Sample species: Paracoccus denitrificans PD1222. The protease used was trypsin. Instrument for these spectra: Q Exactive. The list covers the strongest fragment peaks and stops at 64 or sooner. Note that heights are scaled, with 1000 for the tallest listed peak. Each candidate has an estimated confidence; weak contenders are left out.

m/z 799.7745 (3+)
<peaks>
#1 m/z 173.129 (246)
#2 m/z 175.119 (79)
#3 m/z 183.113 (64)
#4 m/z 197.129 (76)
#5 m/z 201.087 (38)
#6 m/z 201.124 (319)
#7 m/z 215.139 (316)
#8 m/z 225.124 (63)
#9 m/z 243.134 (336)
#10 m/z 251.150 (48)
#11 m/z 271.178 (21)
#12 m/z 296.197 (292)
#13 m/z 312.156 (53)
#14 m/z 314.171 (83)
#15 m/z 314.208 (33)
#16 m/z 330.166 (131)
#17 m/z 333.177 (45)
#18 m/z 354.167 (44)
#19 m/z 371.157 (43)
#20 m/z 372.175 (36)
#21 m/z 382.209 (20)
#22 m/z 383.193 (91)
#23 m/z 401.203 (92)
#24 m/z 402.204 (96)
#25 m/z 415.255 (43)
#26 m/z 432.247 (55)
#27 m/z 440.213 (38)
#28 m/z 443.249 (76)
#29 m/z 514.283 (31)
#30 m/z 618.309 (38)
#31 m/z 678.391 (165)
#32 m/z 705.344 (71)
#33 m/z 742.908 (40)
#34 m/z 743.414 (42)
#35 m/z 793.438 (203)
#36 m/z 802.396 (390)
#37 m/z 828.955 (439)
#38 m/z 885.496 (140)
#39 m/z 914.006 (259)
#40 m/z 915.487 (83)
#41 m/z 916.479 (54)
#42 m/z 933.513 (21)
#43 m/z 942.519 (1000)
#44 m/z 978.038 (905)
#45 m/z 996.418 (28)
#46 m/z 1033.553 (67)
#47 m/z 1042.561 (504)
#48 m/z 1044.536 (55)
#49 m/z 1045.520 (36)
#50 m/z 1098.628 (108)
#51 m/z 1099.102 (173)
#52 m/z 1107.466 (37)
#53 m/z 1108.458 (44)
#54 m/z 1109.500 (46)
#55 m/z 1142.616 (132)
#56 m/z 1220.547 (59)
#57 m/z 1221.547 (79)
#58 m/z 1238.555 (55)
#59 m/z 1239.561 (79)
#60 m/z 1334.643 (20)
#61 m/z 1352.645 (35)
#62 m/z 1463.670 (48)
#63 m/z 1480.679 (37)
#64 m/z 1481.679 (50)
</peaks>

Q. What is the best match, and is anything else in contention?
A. LSLEAGGLATETRPSASLVQQIR [99%]

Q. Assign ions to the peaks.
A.
ion	m/z
y1	175.119
y10	1098.628
y12(2+)	678.391
y13(2+)	742.908
y14(2+)	793.438
y15(2+)	828.955
y16(2+)	885.496
y17(2+)	914.006
y18(2+)	942.519
y19(2+)	978.038
y21(2+)	1099.102
y22(2+)	1142.616
b2	201.124
b3	314.208
b4	443.249
b5	514.283
y2-17	271.178
y18-18(2+)	933.513
y20-18(2+)	1033.553
b2-18	183.113
b3-18	296.197
a2	173.129
a4	415.255
int EA	201.087
int LE-28	215.139
int LE-18	225.124
int LE	243.134
int SLE-18	312.156
int LEA	314.171
int SLE	330.166
int SLEA	401.203
y13(2+)+i	743.414

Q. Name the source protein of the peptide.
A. Lipopolysaccharide biosynthesis (Pden_0846, A1B0B4), residues 225 to 247.

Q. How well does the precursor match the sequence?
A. From the calculated m/z, 799.7747, an error of -0.3 ppm follows.

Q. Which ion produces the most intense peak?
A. At m/z 942.519 the ion is y18(2+), which denotes the last 18 residues (GGLATETRPSASLVQQIR), charge 2+.

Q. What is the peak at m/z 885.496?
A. At m/z 885.496 the ion is y16(2+), which denotes the last 16 residues (LATETRPSASLVQQIR), charge 2+.